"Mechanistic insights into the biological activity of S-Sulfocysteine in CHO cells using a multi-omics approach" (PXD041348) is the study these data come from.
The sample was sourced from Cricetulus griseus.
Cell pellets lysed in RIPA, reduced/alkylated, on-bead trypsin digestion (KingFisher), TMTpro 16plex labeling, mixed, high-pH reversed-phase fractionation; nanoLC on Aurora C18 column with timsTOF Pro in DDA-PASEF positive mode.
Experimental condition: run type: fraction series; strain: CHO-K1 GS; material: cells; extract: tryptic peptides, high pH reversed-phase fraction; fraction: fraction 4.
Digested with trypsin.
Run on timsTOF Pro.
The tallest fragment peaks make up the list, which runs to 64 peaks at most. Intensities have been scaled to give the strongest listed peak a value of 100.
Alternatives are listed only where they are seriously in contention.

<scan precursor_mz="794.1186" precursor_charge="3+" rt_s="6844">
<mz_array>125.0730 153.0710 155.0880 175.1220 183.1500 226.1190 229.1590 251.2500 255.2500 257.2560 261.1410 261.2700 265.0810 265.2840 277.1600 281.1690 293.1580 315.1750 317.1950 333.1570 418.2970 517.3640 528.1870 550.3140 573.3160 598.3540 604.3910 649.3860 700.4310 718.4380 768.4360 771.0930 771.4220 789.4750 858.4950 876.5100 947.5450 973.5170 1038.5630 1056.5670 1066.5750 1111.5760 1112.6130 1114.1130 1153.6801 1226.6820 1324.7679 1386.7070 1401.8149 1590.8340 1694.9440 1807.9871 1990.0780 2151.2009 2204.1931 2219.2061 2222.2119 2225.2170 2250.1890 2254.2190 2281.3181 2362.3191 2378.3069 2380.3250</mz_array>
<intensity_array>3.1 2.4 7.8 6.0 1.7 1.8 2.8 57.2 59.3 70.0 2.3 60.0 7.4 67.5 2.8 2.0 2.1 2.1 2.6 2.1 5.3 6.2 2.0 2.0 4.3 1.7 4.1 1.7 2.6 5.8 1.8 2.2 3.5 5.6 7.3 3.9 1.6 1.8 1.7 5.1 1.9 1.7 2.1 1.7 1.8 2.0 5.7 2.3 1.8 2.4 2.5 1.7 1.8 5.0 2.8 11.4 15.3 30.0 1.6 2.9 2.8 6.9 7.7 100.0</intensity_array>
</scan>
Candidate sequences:
1) [+304.2071]-SASVNK[+304.2071]EPIC[+57.0215]LPGIMR	highly likely, 90%
Formula: C91[13C]14H180N24[15N]4O29S2; Monoisotopic mass: 2379.3264 Da; Neutral mass: 2379.334 Da
Peak labels: y1 at 175.1220, b3 at 550.3140, y5 at 573.3160, b4 at 649.3860, y9 at 1056.5670, b7 at 1324.7679, b10 at 1694.9440, b11 at 1807.9871, precursor at 2380.3250